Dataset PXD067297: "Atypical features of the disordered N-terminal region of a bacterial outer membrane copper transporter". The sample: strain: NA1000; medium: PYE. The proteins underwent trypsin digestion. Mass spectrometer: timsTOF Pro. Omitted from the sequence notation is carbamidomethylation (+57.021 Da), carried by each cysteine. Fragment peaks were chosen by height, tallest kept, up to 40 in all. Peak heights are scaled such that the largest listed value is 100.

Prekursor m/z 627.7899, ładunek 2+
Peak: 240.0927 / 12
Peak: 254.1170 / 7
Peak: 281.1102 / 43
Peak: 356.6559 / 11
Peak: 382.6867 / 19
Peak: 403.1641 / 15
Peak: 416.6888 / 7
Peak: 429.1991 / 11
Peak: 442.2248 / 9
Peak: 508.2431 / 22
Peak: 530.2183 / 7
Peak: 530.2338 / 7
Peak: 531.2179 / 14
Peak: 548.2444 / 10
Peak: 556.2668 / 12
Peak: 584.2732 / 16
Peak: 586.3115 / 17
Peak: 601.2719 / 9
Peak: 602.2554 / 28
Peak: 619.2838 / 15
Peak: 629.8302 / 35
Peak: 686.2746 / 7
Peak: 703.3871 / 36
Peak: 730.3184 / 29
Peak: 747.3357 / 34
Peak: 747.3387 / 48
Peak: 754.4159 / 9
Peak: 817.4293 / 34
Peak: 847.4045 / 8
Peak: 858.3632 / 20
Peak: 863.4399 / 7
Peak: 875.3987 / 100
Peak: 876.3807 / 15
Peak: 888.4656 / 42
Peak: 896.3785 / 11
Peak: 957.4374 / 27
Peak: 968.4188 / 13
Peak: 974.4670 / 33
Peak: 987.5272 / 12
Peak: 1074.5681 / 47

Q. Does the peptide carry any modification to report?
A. Modifications to report: none.

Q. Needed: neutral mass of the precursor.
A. It is 1253.565 Da, since (m/z − 1.00728) × 2 gives that value.

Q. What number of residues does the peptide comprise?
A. It contains 11 residues.

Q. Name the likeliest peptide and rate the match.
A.
#1 QYGAQAQQVFD (99%)

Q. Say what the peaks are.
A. 875.3987 b8, 747.3387 b7, 281.1102 y2, 974.4670 b9, 730.3184 b7-NH3, 602.2554 b6-NH3, 957.4374 b9-NH3, 508.2431 y4, 858.3632 b8-NH3, 619.2838 b6, 403.1641 b4-NH3, 531.2179 b5-NH3, 548.2444 b5, 601.2719 b6-H2O, 847.4045 a8, 530.2338 b5-H2O

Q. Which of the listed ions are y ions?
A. y2 and y4.